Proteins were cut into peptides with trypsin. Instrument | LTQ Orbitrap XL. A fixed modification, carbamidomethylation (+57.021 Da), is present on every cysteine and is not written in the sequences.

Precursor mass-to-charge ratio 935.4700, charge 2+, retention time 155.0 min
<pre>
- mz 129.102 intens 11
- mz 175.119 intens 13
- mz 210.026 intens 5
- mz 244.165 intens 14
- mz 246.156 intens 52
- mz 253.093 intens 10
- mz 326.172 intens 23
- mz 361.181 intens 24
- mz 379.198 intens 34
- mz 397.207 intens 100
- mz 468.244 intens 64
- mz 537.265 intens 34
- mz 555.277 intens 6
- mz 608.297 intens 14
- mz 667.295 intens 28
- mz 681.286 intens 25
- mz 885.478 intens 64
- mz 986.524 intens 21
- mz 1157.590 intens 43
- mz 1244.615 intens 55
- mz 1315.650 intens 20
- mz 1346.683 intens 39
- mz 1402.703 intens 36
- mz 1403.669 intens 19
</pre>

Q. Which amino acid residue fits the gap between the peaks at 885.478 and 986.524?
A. They sit 101.046 apart, and that matches threonine (T) (residue mass 101.048).

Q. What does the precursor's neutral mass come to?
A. 1868.925 Da = 2 × (m/z − 1.00728).

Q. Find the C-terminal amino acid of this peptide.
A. It is arginine (R).

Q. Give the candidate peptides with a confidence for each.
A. [Gln->pyro-Glu]-QITAASASGNTPNSLLDAR
How sure: 99%
Other contenders: -

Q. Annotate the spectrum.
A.
175.12	y1
246.16	y2
361.18	y3
885.48	y8
986.52	y9
1157.59	y11
1244.62	y12
1315.65	y13
1402.70	y14
326.17	b3
397.21	b4
468.24	b5
555.28	b6
379.20	b4-H2O
537.27	b6-H2O
608.30	b7-H2O

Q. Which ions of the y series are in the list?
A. y1, y2, y3, y8, y9, y11, y12, y13 and y14.

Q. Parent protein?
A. Flagellar hook-associated protein 1 (flgK, Q88ES2), residues 182 to 200.